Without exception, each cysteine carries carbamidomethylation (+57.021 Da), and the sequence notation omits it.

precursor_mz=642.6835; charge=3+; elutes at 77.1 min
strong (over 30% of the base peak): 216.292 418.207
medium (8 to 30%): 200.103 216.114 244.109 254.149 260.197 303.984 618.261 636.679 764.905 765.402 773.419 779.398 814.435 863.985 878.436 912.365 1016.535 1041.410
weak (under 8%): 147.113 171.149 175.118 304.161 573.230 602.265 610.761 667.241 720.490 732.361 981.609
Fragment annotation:
- 147.113: y1
- 260.197: y2
- 773.419: y7
- 1016.535: y9
- 764.905: y14 2+
- 814.435: y15 2+
- 863.985: y16 2+
- 200.103: b2
- 779.398: b8-H2O
- 636.679: precursor-H2O 3+
- 765.402: y14 2+ iso1
What it could be:
  QAVVGDINIDKPGMIDLK: 90%
Modifications: none | Molecular formula: C84H144N22O27S | Calculated monoisotopic mass: 1925.0292 Da | Error: -0.3 ppm | Bond coverage: 7 of 17 | Protein's organism: Danio rerio | Measured neutral mass: 1925.029 Da | Order taken from the database: Q1-A2, G5-I9, D10-K11, P12-D16

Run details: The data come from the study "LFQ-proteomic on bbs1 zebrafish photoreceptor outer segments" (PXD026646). The sample analysed here came from Danio rerio. Sample conditions: material: photoreceptor outer segments (retina); genotype: wild type sibling; time: adult, 5 months; extract: sucrose gradient enriched outer segments. The protease here was trypsin. The fragmentation method was HCD, and the measurements were made on Q Exactive HF.